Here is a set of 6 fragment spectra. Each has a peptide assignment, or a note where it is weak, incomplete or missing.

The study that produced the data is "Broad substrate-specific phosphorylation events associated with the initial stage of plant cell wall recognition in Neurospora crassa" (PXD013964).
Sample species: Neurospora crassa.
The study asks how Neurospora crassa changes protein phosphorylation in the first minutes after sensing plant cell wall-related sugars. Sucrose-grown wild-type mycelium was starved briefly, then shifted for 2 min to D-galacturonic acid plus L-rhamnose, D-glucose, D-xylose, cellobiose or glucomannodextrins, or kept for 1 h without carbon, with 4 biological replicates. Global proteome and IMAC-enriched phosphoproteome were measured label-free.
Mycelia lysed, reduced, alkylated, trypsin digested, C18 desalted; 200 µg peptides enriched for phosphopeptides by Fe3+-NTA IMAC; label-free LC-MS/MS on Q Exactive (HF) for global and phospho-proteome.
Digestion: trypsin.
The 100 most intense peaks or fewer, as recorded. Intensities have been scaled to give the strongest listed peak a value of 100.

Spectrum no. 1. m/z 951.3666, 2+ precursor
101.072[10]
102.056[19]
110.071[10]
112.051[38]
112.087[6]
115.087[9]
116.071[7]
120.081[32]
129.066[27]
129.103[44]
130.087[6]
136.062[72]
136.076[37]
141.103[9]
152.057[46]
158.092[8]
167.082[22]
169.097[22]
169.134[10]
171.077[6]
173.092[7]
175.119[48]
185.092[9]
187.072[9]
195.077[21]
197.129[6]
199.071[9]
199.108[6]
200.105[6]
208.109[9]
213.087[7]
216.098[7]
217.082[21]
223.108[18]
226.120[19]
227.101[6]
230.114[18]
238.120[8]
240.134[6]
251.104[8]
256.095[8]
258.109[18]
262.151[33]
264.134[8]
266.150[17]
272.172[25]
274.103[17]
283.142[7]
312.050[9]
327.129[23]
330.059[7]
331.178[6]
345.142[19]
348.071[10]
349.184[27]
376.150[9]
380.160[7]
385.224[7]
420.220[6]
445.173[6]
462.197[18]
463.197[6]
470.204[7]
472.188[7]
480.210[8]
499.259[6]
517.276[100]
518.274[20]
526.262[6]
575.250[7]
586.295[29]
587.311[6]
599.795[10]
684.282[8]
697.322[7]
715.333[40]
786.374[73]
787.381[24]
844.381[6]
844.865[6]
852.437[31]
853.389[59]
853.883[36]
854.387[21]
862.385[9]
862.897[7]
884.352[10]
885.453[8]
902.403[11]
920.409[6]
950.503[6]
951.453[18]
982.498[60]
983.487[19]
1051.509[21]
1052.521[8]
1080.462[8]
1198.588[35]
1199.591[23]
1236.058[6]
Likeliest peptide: AGESYFS(+79.97)PVAES(+79.97)PASSR
Confidence in the match: highly likely
Not ruled out: none close
Assignments: 101.072 (a2); 102.056 (imm. E); 112.087 (imm. R-NH3); 120.081 (imm. F); 129.066 (b2); 136.076 (imm. Y); 141.103 (int. PA-CO); 158.092 (y1-NH3); 169.097 (int. PA); 169.134 (int. PV-CO); 175.119 (y1); 187.072 (int. GE); 197.129 (int. PV); 199.071 (int. ES-H2O); 217.082 (int. ES); 223.108 (int. SY-CO); 230.114 (a3); 251.104 (int. SY); 256.095 (int. GES-H2O); 258.109 (b3); 262.151 (y2); 274.103 (int. GES); 327.129 (b4-H2O); 345.142 (b4); 349.184 (y3); 420.220 (y4); 499.259 (y5-H2O); 517.276 (y5); 575.250 (y11-H3PO4^2); 586.295 (y6-H3PO4); 715.333 (y7-H3PO4); 786.374 (y8-H3PO4); 787.381 (y8-H3PO4+i); 884.352 (y8); 920.409 (b9-H3PO4); 982.498 (y10-H3PO4)

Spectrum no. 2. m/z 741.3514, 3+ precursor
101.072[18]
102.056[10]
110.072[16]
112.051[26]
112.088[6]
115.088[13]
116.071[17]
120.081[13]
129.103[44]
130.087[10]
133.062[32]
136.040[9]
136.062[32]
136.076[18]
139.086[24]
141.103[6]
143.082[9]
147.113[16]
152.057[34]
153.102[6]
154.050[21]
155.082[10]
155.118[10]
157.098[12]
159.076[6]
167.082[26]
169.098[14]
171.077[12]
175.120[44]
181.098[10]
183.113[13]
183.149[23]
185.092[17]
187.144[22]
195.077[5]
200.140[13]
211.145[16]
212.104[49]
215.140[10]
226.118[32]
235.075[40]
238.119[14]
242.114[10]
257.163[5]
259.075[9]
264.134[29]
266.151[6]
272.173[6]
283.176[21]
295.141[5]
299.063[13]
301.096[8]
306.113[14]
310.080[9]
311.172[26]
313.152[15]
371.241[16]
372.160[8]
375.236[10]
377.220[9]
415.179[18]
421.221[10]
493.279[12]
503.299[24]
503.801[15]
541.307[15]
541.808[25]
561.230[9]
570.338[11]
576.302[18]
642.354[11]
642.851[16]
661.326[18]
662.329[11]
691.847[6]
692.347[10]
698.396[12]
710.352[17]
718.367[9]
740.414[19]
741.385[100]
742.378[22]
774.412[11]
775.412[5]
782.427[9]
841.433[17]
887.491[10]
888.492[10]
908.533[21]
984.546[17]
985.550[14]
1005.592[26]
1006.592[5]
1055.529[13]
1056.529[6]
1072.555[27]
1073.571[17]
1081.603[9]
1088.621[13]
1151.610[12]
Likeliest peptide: SM(+15.99)APSAPQSYT(+79.97)PPIQAQPVR
Confidence in the match: more likely than not
Not ruled out: SM(+15.99)APSAPQS(+79.97)YTPPIQAQPVR (less likely)
The fragments leave the site open.
Assignments for the leading candidate: 101.072 (imm. Q); 112.088 (imm. R-NH3); 136.076 (imm. Y); 171.077 (b2-CH4SO); 175.120 (y1); 235.075 (b2); 242.114 (b3-CH4SO); 257.163 (y2-NH3); 306.113 (b3); 371.241 (y3); 503.299 (y9^2); 503.801 (y9^2+i); 561.230 (b6); 570.338 (y5); 698.396 (y6); 782.427 (y14-H3PO4^2); 908.533 (y8); 1005.592 (y9); 1006.592 (y9+i); 1088.621 (y10-H3PO4)

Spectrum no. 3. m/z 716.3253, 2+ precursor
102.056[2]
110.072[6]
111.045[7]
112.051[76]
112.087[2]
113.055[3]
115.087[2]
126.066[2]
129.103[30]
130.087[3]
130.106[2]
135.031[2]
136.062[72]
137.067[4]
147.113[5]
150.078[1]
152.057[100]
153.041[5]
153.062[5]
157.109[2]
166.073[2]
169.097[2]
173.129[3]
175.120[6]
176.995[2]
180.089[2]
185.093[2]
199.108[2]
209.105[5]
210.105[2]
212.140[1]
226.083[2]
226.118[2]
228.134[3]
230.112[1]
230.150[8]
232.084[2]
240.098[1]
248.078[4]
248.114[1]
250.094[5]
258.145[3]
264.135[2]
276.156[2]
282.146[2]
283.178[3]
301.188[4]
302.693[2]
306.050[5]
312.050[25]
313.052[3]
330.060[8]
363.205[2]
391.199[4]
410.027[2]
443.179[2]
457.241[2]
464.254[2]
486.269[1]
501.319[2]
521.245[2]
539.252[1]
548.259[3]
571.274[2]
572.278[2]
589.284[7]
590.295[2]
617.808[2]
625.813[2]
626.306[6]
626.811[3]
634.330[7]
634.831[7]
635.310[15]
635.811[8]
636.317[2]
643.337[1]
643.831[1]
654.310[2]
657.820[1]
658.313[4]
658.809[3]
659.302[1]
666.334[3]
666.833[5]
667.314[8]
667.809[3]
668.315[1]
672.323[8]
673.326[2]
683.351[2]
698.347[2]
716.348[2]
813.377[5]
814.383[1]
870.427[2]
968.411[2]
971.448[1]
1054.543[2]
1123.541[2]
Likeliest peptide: TKAYPTT(+79.97)PTDEK
Confidence in the match: more likely than not
Not ruled out: TKAYPT(+79.97)TPTDEK (less likely)
The fragments leave the site open.
Assignments for the leading candidate: 102.056 (imm. E); 129.103 (y1-H2O); 130.087 (y1-NH3); 130.106 (y1-H2O+i); 147.113 (y1); 212.140 (b2-H2O); 230.150 (b2); 258.145 (y2-H2O); 276.156 (y2); 283.178 (b3-H2O); 301.188 (b3); 464.254 (b4); 571.274 (y5-H2O); 572.278 (y5-H2O+i); 589.284 (y5); 672.323 (y6-H3PO4); 673.326 (y6-H3PO4+i); 870.427 (y8-H3PO4); 968.411 (y8)

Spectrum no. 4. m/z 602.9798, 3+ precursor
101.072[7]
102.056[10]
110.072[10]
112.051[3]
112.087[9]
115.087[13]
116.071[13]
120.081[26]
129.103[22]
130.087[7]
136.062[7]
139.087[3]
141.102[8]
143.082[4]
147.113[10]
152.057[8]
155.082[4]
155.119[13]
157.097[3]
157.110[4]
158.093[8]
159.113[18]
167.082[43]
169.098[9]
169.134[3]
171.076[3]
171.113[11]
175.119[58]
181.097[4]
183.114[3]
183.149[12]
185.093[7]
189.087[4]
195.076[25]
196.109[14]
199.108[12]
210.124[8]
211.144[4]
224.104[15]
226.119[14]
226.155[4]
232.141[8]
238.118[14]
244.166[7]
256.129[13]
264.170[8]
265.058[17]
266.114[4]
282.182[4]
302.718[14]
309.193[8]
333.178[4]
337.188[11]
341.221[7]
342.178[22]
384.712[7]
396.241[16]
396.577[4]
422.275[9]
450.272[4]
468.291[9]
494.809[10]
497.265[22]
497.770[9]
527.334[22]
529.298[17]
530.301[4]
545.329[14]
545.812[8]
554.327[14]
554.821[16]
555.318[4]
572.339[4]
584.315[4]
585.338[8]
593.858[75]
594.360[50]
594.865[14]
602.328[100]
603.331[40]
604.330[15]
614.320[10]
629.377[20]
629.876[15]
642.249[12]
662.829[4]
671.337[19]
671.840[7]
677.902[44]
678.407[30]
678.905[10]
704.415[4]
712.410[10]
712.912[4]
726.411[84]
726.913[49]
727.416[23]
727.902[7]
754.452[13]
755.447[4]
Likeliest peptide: STPS(+79.97)PAPTGPLPRPPVR
Confidence in the match: almost certain
Not ruled out: none close
Assignments: 112.087 (imm. R-NH3); 157.110 (y1-H2O); 158.093 (y1-NH3); 171.076 (b2-H2O); 175.119 (y1); 189.087 (b2); 238.118 (int. PTG-H2O); 256.129 (int. PTG); 468.291 (y4); 494.809 (y9^2); 545.329 (y10^2); 585.338 (y11-NH3^2); 593.858 (y11^2); 594.360 (y11^2+i); 594.865 (y11^2+2i); 629.377 (y12^2); 629.876 (y12^2+i); 677.902 (y13^2); 678.407 (y13^2+i); 678.905 (y13^2+2i); 704.415 (y6-NH3); 712.410 (y14-H3PO4^2); 712.912 (y14-H3PO4^2+i)

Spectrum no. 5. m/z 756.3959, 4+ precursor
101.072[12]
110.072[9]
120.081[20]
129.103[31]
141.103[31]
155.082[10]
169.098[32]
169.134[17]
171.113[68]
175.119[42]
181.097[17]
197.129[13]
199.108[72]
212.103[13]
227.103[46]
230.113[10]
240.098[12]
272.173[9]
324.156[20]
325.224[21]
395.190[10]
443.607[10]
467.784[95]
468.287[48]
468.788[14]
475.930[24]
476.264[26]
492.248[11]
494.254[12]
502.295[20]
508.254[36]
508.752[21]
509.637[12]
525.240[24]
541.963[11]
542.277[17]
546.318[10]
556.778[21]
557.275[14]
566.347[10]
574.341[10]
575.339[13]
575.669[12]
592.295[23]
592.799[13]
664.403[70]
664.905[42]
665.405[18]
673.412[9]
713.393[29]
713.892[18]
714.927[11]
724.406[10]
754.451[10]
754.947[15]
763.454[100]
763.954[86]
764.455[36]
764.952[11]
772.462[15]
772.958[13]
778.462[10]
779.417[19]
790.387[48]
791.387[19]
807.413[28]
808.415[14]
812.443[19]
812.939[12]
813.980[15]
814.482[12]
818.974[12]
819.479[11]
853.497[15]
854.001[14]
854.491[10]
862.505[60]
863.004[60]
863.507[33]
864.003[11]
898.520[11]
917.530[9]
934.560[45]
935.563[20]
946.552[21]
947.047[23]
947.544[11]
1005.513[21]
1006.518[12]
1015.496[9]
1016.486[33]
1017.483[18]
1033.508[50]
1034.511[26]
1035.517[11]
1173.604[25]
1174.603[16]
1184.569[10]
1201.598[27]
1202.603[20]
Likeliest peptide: QEQRPPAPEPAPTPTPVKS(+79.97)PPRGPAALR
Confidence in the match: almost certain
Not ruled out: none close
Assignments: 101.072 (a1); 141.103 (int. PA-CO); 155.082 (int. GP); 169.098 (int. PA); 169.134 (int. PV-CO); 171.113 (int. PT-CO); 175.119 (y1); 181.097 (int. PT-H2O); 197.129 (int. PV); 199.108 (int. PT); 227.103 (int. PE); 230.113 (a2); 240.098 (b2-H2O); 324.156 (int. PEP); 325.224 (int. PVK); 395.190 (int. PAPE); 467.784 (y9^2); 468.287 (y9^2+i); 468.788 (y9^2+2i); 475.930 (y13^3); 476.264 (y13^3+i); 492.248 (int. PPAPE); 502.295 (y10-H3PO4^2); 508.254 (b9-H2O^2); 508.752 (b9-H2O^2+i); 525.240 (b4-NH3); 541.963 (y15^3); 556.778 (b10-H2O^2); 557.275 (b10-H2O^2+i); 566.347 (y11-H3PO4^2); 592.295 (b11-H2O^2); 592.799 (b11-H2O^2+i); 664.403 (y13-H3PO4^2); 664.905 (y13-H3PO4^2+i); 665.405 (y13-H3PO4^2+2i); 713.393 (y13^2); 713.892 (y13^2+i); 714.927 (y14-H3PO4^2); 763.454 (y15-H3PO4^2); 763.954 (y15-H3PO4^2+i); 764.455 (y15-H3PO4^2+2i); 764.952 (y15-H3PO4^2+3i); 779.417 (a7); 790.387 (b7-NH3); 791.387 (b7-NH3+i); 807.413 (b7); 808.415 (b7+i); 812.443 (y15^2); 812.939 (y15^2+i); 813.980 (y16-H3PO4^2); 814.482 (y16-H3PO4^2+i); 862.505 (y17-H3PO4^2); 863.004 (y17-H3PO4^2+i); 863.507 (y17-H3PO4^2+2i); 864.003 (y17-H3PO4^2+3i); 917.530 (y9-NH3); 934.560 (y9); 935.563 (y9+i); 946.552 (y19-H3PO4^2); 947.047 (y19-H3PO4^2+i); 947.544 (y19-H3PO4^2+2i); 1005.513 (a9); 1006.518 (a9+i); 1015.496 (b9-H2O); 1016.486 (b9-NH3); 1017.483 (b9-NH3+i); 1033.508 (b9); 1034.511 (b9+i); 1035.517 (b9+2i); 1173.604 (a11); 1174.603 (a11+i); 1184.569 (b11-NH3); 1201.598 (b11); 1202.603 (b11+i)

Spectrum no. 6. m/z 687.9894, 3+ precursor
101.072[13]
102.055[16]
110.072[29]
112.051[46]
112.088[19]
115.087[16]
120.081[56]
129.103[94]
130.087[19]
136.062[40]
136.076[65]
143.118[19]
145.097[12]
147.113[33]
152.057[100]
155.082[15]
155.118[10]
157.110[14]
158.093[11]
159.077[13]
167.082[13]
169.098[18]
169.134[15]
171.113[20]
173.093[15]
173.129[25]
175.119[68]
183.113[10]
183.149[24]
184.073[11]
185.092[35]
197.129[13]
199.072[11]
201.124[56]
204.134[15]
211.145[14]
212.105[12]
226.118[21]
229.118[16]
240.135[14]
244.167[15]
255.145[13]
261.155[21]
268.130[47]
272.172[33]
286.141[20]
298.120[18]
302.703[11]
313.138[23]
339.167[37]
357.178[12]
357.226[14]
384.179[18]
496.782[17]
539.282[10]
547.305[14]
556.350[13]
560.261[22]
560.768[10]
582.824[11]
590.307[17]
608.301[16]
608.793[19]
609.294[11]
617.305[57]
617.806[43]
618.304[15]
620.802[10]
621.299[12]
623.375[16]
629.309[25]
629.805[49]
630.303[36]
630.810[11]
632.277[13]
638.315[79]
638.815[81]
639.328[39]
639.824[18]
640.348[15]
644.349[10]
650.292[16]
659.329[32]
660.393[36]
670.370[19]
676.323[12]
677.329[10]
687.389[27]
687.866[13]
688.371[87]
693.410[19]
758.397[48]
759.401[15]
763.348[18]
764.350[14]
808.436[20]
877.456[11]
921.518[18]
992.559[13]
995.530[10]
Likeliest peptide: LGGGRIS(+79.97)PTSSIVS(+79.97)GFNPR
Confidence in the match: more likely than not
Not ruled out: LGGGRISPTS(+79.97)SIVS(+79.97)GFNPR (less likely); LGGGRISPT(+79.97)SSIVS(+79.97)GFNPR (less likely)
The fragments leave the site open.
Assignments for the leading candidate: 112.088 (imm. R-NH3); 120.081 (imm. F); 143.118 (a2); 157.110 (y1-H2O); 158.093 (y1-NH3); 171.113 (b2); 175.119 (y1); 255.145 (y2-NH3); 272.172 (y2); 590.307 (y5); 650.292 (y18^3); 659.329 (y6-H3PO4); 758.397 (y7-H3PO4); 759.401 (y7-H3PO4+i); 995.530 (b11-H3PO4)